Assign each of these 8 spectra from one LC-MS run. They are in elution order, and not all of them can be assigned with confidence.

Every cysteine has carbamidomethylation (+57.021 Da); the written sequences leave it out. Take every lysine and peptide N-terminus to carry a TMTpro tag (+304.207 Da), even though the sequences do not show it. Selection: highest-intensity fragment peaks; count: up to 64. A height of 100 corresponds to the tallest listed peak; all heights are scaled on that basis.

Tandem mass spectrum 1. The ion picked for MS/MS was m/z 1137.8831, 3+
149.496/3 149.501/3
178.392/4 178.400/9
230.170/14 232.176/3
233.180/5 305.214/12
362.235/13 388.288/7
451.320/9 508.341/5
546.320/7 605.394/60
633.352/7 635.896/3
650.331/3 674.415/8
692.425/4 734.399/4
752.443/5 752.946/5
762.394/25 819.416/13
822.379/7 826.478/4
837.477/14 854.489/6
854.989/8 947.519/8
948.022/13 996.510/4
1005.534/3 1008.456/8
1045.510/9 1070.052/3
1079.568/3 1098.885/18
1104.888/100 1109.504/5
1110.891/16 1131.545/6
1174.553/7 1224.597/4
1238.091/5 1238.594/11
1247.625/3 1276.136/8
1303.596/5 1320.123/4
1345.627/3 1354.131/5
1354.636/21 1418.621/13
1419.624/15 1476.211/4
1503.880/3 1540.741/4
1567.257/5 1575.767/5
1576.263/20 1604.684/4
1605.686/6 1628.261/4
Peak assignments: whole tag (305.214), b1 (362.235), y1 (451.320), y2 (508.341), b3 (546.320), y3 (605.394), b4 (633.352), y4-98 (674.415), a5 (734.399), y8-98^2 (752.443), y8-98^2 iso1 (752.946), b5 (762.394), b6 (819.416), y5-98 (837.477), y10-98^2 (854.489), y10-98^2 iso1 (854.989), y12-98^2 (947.519), y12-98^2 iso1 (948.022), y12^2 (996.510), b8 (1045.510), precursor-17^3 (1131.545), b9 (1174.553), b18^2 (1238.091), b18^2 iso1 (1238.594), b10 (1303.596), b20-98^2 (1354.131), b20-98^2 iso1 (1354.636), b11 (1418.621), b11 iso1 (1419.624), y8-98 (1503.880), b13 (1604.684), b13 iso1 (1605.686)
Suggested sequence: GPSSEGPEEEDGEGFSFKYS(ph)PGK selected as M+2
Assignment confidence: 0.95
Modified residues: phosphorylation on S20 | Measured neutral mass: 3410.627 Da (M+2 peak)

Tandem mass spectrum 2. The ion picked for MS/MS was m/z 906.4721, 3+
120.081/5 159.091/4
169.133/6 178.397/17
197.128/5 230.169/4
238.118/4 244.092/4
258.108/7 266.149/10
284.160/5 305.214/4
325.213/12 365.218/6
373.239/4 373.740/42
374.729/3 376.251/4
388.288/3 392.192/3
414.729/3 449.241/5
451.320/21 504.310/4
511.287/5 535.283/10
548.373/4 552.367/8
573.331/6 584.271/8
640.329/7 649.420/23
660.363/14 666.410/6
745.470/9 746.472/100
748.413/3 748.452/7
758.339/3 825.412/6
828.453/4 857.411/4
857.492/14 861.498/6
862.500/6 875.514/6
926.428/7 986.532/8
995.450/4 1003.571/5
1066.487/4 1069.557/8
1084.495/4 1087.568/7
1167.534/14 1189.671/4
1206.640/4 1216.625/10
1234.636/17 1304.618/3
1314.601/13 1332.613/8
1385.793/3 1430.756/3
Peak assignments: imm(F) (120.081), internal PV-28 (169.133), internal PV (197.128), internal QE (258.108), internal PVS-18 (266.149), internal PVS (284.160), whole tag (305.214), y3^2 (325.213), y4^2 (373.740), b1 (376.251), y1 (451.320), b2 (504.310), internal PVSVQ (511.287), y2 (552.367), b3-18 (573.331), internal PVSVQE (640.329), y3 (649.420), b4-98 (660.363), y4 (746.472), b4 (758.339), b6-98 (828.453), y5 (875.514), b6 (926.428), b7-18 (995.450), y6 (1003.571), b8-18 (1066.487), b8 (1084.495), b9-98 (1087.568), b9-18 (1167.534), y8 (1189.671), b10-98 (1234.636), a10 (1304.618), b10-18 (1314.601), b10 (1332.613), y10 (1385.793), b12-98 (1430.756)
Suggested sequence: AQSS(ph)PASATFPVSVQEPPTK
Assignment confidence: 0.50
Lower-ranked matches: AQS(ph)SPASATFPVSVQEPPTK [0.50]
These differ only in where the modification sits.
Measured neutral mass: 2716.394 Da

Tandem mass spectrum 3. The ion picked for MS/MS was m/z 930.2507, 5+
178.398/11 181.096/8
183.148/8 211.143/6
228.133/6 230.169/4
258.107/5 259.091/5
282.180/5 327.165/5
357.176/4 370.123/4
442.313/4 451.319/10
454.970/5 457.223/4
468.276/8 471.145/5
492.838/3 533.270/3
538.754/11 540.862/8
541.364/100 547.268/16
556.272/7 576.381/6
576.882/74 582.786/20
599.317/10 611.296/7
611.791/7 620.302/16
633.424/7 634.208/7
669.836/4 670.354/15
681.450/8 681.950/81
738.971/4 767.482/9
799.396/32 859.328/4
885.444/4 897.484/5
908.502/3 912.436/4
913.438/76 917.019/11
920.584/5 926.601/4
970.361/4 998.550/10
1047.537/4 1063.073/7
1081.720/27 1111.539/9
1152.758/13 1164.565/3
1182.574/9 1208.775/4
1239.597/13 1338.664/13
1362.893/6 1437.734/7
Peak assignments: internal PI-28 (183.148), internal PI (211.143), internal VQ (228.133), internal QE (258.107), internal EE (259.091), internal PIA (282.180), internal PTAG (327.165), internal VQE (357.176), y2^2 (442.313), y1 (451.319), y7^3 (454.970), b1 (468.276), y3^2 (492.838), y4^2 (541.364), y5^2 (576.882), b2 (599.317), y6^2 (633.424), b3 (670.354), y7^2 (681.950), y8^2 (738.971), y9^2 (767.482), b4 (799.396), a5 (885.444), y11^2 (908.502), b5 (913.438), y12-98^2 (917.019), y13-98^2 (998.550), y13^2 (1047.537), y14-98^2 (1063.073), y4 (1081.720), b7 (1111.539), y5 (1152.758), b8-18 (1164.565), b8 (1182.574), b9 (1239.597), b10 (1338.664), y7 (1362.893), b11 (1437.734)
Suggested sequence: YMAENPTAGVVQEEEEDNLEYDS(ph)DGNPIAPTKK selected as M+1
Assignment confidence: 0.60
Lower-ranked matches: YMAENPTAGVVQEEEEDN(deam)LEYDS(ph)DGNPIAPTKK [0.30]
A deamidated peptide is hard to tell from a heavier isotope of the unmodified one.
Measured neutral mass: 4646.217 Da (M+1 peak)

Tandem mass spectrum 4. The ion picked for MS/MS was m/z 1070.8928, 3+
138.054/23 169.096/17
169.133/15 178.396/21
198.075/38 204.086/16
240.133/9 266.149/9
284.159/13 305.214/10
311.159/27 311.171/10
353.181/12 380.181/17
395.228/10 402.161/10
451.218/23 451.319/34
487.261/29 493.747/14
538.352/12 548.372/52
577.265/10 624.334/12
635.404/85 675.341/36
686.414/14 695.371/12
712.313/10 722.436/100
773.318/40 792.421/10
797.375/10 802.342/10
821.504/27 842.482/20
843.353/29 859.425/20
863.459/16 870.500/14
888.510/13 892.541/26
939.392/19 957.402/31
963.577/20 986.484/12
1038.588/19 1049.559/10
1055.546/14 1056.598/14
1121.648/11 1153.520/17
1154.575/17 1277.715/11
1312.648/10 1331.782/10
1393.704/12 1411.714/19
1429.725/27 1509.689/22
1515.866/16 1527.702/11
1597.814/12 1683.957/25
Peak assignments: internal PA (169.096), internal PAP (266.149), internal SPV (284.159), whole tag (305.214), internal PAPS (353.181), internal PSPL (395.228), y1 (451.319), y2 (538.352), y3 (635.404), b3-98 (675.341), y4 (722.436), b3 (773.318), y5 (821.504), y15^2 (842.482), b5-98 (859.425), y6 (892.541), b5-18 (939.392), b5 (957.402), y7 (963.577), b7-98 (1055.546), y9 (1121.648), b7 (1153.520), y11 (1331.782), b11-98 (1429.725), b11-18 (1509.689), y13 (1515.866), b11 (1527.702), b13-98 (1597.814), y15 (1683.957)
Suggested sequence: S(ph)WDPSPVSSTVPAPSPLSAAAVSPSK
Assignment confidence: 0.99
Modified residues: phosphorylation on S1 | Precursor error: +1.8 ppm | Measured neutral mass: 3209.657 Da

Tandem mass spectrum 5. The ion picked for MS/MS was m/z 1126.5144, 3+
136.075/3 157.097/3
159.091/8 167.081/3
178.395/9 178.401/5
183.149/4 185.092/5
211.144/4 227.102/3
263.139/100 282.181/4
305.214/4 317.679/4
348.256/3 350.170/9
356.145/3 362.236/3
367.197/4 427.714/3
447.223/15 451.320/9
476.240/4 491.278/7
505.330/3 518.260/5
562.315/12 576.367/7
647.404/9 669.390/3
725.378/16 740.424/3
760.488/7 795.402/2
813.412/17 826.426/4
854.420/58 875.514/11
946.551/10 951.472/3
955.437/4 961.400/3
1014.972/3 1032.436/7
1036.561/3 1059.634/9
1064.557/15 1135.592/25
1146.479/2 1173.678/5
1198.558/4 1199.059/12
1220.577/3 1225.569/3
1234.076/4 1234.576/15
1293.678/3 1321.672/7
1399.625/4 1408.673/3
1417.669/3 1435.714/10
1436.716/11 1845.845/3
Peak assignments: imm(Y) (136.075), internal PS-28 (157.097), imm(W) (159.091), internal PS-18 (167.081), internal PL-28 (183.149), internal PS (185.092), internal PL (211.144), internal EP (227.102), y2 (263.139), internal PLA (282.181), whole tag (305.214), y3 (350.170), internal PEE (356.145), b1 (362.236), internal APPT (367.197), y4 (447.223), b2 (491.278), y5 (518.260), b3 (562.315), b4 (725.378), y8-18 (795.402), y8 (813.412), a5 (826.426), b5 (854.420), b6 (951.472), a7 (1036.561), b7 (1064.557), b8 (1135.592), b20-98^2 (1198.558), b21-98^2 (1234.076), a9 (1293.678), b9 (1321.672), b10 (1435.714), b10 iso1 (1436.716)
Suggested sequence: GEAYEPLAWNPEESTGGPHS(ph)APPTAPSPF
Assignment confidence: 0.50
Lower-ranked matches: GEAYEPLAWNPEES(ph)TGGPHSAPPTAPSPF [0.30]; GEAYEPLAWNPEEST(ph)GGPHSAPPTAPSPF [0.15]
These differ only in where the modification sits.
Measured neutral mass: 3376.521 Da

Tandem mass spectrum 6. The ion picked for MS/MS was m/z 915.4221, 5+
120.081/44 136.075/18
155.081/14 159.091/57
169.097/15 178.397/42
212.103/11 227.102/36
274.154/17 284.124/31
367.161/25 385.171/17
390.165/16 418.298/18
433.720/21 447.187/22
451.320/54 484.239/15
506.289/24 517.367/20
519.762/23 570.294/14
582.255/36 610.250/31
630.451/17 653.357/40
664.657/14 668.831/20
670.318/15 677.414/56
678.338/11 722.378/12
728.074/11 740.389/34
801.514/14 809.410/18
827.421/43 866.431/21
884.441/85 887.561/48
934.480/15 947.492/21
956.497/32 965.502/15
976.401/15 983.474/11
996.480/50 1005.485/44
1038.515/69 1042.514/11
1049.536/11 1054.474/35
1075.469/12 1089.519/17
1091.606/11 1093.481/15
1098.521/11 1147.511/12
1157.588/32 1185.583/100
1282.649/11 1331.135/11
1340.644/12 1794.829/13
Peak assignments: imm(F) (120.081), imm(Y) (136.075), internal GP (155.081), imm(W) (159.091), internal PA (169.097), internal GPG (212.103), internal PE (227.102), internal PAD (284.124), internal PADT (385.171), internal PEY (390.165), internal PEYG (447.187), y1 (451.320), internal PADTV (484.239), b2 (506.289), internal PEYGY (610.250), b3 (653.357), internal PADTVW (670.318), y3 (677.414), b4-18 (722.378), b4 (740.389), b5-18 (809.410), b5 (827.421), b6-18 (866.431), b6 (884.441), y15-98^2 (1005.485), b8 (1038.515), y6 (1042.514), y15^2 (1054.474), y16-98^2 (1098.521), y16^2 (1147.511), a9 (1157.588), b9 (1185.583), b14 (1794.829)
Suggested sequence: SNFSSGPGFPEYGYPADTVWPAMEQVS(ph)SRPTS(ph)PEK selected as M+2
Assignment confidence: 0.45
Lower-ranked matches: SNFSSGPGFPEYGYPADTVWPAMEQVSS(ph)RPTS(ph)PEK selected as M+2 [0.35]
These differ only in where the modification sits.
Measured neutral mass: 4572.074 Da (M+2 peak)

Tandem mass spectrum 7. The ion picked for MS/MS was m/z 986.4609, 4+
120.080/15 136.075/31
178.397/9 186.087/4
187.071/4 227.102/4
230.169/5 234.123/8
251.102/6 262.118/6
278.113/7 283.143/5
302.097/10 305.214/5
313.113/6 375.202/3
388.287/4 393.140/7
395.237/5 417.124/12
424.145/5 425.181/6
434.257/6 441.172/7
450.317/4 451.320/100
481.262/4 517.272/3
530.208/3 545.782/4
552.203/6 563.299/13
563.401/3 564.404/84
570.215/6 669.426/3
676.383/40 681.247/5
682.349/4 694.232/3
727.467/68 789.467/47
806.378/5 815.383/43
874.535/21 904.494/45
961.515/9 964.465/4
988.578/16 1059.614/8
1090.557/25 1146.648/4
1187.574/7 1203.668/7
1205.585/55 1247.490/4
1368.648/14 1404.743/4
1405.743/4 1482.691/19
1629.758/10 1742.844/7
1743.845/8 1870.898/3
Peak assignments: imm(F) (120.080), imm(Y) (136.075), internal QG (186.087), internal GE (187.071), internal NF-28 (234.123), internal NF (262.118), internal YN (278.113), internal DGE (302.097), whole tag (305.214), internal NFL (375.202), internal DYN (393.140), internal DGED (417.124), internal YNF (425.181), b1 (434.257), y1 (451.320), b2 (563.299), y2 (564.404), b3 (676.383), y3 (727.467), b4 (789.467), y4 (874.535), b5 (904.494), b6 (961.515), y5 (988.578), y6 (1059.614), b7 (1090.557), y7 (1146.648), b8-18 (1187.574), y8 (1203.668), b8 (1205.585), b9 (1368.648), y10 (1404.743), y10 iso1 (1405.743), b10 (1482.691), b11 (1629.758), b12 (1742.844), b12 iso1 (1743.845), b13 (1870.898)
Suggested sequence: EELLDGEDYNFLQGAS(ph)DQESNGSANFYIK selected as M+1
Assignment confidence: 0.65
Lower-ranked matches: EELLDGEDYNFLQGAS(ph)DQESN(deam)GSANFYIK [0.20]; EELLDGEDYNFLQGASDQES(ph)NGSANFYIK selected as M+1 [0.10]
Measured neutral mass: 3941.814 Da (M+1 peak)

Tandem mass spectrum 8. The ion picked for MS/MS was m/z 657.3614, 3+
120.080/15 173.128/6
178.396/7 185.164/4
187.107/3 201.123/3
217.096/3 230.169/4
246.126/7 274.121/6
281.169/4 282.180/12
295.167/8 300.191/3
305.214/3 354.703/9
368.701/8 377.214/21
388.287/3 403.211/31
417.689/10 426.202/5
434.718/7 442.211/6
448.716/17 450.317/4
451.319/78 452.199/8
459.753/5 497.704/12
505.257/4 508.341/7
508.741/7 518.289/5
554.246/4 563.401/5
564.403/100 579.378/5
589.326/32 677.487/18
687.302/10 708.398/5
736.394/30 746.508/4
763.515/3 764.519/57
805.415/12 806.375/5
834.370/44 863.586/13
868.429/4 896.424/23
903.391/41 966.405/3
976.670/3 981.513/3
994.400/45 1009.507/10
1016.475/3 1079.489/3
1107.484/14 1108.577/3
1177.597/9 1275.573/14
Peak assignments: imm(F) (120.080), internal SI-28 (173.128), internal VS (187.107), internal SI (201.123), internal CL-28 (246.126), internal CL (274.121), internal LVS-18 (282.180), internal LVS (300.191), whole tag (305.214), y1 (451.319), b3-98 (518.289), y2 (564.403), b4-98 (589.326), y3 (677.487), b4 (687.302), b5-98 (736.394), y4-18 (746.508), y4 (764.519), a5 (806.375), b5 (834.370), y5 (863.586), b6-98 (896.424), a6 (966.405), y6 (976.670), b6 (994.400), b7-98 (1009.507), a7 (1079.489), b7 (1107.484), b8-98 (1108.577), b9-18 (1275.573)
Suggested sequence: SGS(ph)AFCLVSILK
Assignment confidence: 0.50
Lower-ranked matches: S(ph)GSAFCLVSILK [0.45]
These differ only in where the modification sits.
Measured neutral mass: 1969.062 Da

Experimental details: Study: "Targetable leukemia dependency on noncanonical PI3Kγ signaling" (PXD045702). The sample was prepared from Homo sapiens. Recorded for this sample: extract: phosphopeptide enrichment (Fe-NTA). The protease used was trypsin. The measurements used Orbitrap Fusion Lumos as the mass spectrometer and HCD for fragmentation.